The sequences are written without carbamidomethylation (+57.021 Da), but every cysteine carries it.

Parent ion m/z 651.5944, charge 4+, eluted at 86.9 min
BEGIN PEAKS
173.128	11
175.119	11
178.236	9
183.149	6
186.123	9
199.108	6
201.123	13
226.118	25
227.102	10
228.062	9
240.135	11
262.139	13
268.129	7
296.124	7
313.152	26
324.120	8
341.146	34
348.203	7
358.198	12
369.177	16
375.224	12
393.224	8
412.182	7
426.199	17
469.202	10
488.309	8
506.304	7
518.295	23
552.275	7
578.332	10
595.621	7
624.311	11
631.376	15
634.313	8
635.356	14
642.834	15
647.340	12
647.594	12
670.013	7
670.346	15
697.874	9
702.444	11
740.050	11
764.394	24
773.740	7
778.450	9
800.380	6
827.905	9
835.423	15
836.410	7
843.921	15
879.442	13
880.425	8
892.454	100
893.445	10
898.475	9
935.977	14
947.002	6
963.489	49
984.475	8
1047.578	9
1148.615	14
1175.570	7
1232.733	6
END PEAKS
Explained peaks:
mz,ion
262.139,y2 +DK
375.224,y3 +L
488.309,y4 +L
702.444,y6 +TL
1047.578,y9 +DMV
1148.615,y10 +T
843.921,y15 2+
879.442,y16 2+ +A
935.977,y17 2+ +L
670.013,y18 3+ +H
740.050,y20 3+ +PL
773.740,y21 3+ +T
836.410,b16 2+
358.198,y3-NH3
835.423,y15-NH3 2+
268.129,b3-NH3
369.177,b4-NH3
578.332,b6-H2O
827.905,b16-NH3 2+
647.340,precursor-NH3 4+
348.203,PLH internal
647.594,precursor-NH3 4+ isotope
670.346,y18 3+ isotope
Putative peptide: QGVTPLHLASQEGHTDMVTLLLDK (prob. 99%)
Modifications: none; Mass error: +2.3 ppm; Bonds covered: 13 of 23; Protein: Ankyrin-2 (Ank2, Q8C8R3); Observed mass: 2602.348 Da
Further peaks fit a co-eluting peptide: AKDINQEVYNFLATAGAK (3+, m/z 651.67): y6 518.295, y7 631.376, y8 778.450, b10 1175.570

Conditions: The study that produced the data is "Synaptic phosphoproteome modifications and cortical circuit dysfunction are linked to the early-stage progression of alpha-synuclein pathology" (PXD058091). Taxon: Mus musculus. Recorded for this sample: strain: C57; material: sensorimotor cortex homogenate; treatment: alpha-synuclein preformed fibrils; time: 3 months post-injection; extract: phosphopeptide enrichment (PolyMAC). Proteolytic enzyme: trypsin. Mass spectrometer Orbitrap Fusion Lumos, fragmentation HCD.